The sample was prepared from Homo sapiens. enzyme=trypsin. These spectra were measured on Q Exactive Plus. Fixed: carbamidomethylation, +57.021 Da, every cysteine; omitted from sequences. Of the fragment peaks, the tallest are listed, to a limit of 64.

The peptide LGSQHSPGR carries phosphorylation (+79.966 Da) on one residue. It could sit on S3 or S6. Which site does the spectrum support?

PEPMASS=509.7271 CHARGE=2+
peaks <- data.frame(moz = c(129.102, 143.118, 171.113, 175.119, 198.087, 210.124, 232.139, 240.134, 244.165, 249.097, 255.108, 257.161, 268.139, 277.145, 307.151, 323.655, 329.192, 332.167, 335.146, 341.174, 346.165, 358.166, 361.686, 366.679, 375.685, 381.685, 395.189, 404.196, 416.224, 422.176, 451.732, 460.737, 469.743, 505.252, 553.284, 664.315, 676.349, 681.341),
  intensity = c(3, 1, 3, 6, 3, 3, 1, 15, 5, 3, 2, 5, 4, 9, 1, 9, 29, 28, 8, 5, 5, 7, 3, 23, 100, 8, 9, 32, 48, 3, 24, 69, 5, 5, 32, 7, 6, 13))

S3 is the site: LGS[Phospho]QHSPGR. It is S3, and not S6, that fits y4 at 416.224, y5 at 553.284 and y6 at 681.341.

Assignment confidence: almost certain
Peak assignments:
a2	143.118
b2	171.113
y1	175.119
y2	232.139
b3-H3PO4	240.134
y5-H2O(2+)	268.139
y5(2+)	277.145
y3	329.192
y6-H2O(2+)	332.167
y6(2+)	341.174
y7-H3PO4(2+)	375.685
y8-H3PO4(2+)	404.196
y4	416.224
precursor-H3PO4(2+)	460.737
b5-H3PO4	505.252
y5	553.284
y6-NH3	664.315
y6	681.341